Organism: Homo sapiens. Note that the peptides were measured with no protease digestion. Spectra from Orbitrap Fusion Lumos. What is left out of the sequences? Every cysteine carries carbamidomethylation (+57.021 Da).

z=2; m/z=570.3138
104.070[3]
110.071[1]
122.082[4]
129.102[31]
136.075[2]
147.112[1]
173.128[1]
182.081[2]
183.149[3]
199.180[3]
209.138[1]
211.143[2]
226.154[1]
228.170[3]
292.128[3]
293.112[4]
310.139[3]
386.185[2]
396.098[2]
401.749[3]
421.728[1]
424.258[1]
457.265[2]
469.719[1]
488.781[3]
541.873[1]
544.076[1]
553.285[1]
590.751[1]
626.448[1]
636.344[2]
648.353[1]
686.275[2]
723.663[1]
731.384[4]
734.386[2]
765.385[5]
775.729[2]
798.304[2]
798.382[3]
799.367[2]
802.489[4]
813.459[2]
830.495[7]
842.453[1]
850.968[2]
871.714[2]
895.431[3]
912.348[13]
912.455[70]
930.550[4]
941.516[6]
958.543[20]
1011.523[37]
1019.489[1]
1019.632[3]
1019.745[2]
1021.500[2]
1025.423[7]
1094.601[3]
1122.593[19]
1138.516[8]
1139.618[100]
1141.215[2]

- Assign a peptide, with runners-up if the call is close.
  {"KVFERAVQY": "99%"}

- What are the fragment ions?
  136.075	imm(Y)
182.081	y1+
211.143	b2-NH3+
228.170	b2+
292.128	y2-H2O+
293.112	y2-NH3+
310.139	y2+
636.344	y5+
765.385	y6+
813.459	b7-NH3+
895.431	y7-NH3+
912.455	y7+
930.550	a8+
941.516	b8-NH3+
958.543	b8+
1011.523	y8+
1139.618	precursor+

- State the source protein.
  Protein RRP5 homolog (PDCD11, Q14690), residues 1679 to 1687.

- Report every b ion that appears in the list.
  b2 and b8.